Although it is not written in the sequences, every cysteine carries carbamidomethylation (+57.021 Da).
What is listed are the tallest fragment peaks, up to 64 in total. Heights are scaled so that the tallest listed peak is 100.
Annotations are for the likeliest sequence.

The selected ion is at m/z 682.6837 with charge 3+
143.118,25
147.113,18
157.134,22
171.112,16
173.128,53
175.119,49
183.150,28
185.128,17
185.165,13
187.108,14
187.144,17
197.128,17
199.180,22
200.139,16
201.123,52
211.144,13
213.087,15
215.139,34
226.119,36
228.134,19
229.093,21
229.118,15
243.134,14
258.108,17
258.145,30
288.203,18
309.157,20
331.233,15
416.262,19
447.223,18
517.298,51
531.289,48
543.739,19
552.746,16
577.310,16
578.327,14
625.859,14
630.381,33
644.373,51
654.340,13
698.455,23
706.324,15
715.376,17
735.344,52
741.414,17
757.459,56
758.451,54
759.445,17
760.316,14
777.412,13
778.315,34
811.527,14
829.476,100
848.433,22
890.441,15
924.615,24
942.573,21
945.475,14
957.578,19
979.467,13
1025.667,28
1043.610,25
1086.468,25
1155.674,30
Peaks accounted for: 147.113 (y1), 331.233 (y3), 517.298 (y5), 630.381 (y6), 829.476 (y8), 1043.610 (y10), 447.223 (b4), 741.414 (y7-NH3), 625.859 (y12-H2O^2), 760.316 (b7-H2O), 1086.468 (b10-H2O), 258.108 (internal-GEA)
Possible identities:
#1 FGLEDDTPQTLAQIGEALK (99%)
Modifications: none | Calculated monoisotopic mass: 2045.0317 Da | Intensity explained: 21% | Bond coverage: 7 of 18 | Measured neutral mass: 2045.029 Da

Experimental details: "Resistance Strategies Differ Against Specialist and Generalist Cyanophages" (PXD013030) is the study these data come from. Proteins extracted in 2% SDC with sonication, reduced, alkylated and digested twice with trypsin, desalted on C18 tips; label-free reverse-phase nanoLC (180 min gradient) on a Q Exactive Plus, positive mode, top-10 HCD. Sample details: organism: Synechococcus; treatment: cyanophage infection. The enzyme used for digestion was trypsin. Acquired with HCD fragmentation.